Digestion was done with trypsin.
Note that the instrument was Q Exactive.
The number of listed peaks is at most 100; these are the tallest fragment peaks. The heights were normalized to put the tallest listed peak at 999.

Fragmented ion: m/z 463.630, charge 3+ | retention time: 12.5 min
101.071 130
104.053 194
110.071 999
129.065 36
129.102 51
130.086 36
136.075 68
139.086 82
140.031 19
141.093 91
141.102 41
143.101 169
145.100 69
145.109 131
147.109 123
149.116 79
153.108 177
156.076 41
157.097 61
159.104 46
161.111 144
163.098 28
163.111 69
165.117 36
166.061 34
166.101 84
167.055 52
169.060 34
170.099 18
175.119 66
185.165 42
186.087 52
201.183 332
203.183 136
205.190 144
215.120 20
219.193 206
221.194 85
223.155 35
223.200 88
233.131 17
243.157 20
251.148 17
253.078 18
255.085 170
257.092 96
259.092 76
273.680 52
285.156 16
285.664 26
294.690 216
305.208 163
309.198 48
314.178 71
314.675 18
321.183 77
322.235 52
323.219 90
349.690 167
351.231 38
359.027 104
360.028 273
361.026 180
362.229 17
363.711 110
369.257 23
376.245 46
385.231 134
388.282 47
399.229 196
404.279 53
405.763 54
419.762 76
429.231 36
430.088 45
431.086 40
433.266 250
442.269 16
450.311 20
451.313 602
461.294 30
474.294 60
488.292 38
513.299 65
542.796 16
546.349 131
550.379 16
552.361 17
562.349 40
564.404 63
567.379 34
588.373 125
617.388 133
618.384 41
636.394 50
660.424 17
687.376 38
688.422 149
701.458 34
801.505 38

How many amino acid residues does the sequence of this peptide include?
7 residues.

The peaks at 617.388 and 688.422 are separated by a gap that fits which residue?
The gap comes to 71.034. The residue that fits is alanine (A), residue mass 71.037.

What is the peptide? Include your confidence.
1. (+304.21)-QIAAIHK(+304.21), probability 99%

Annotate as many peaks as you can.
H immonium 110.071 | y1+ 451.313 | b1+ 433.266 | y2++ 294.690 | whole tag 305.208 | b4+ 688.422 | b3+ 617.388 | b2+ 546.349 | Q immonium 101.071 | y2+ 588.373 | y3++ 351.231 | b5+ 801.505 | y3+ 701.458 | a4+ 660.424

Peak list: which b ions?
b1, b2, b3, b4 and b5.

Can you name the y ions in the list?
y1, y2 and y3.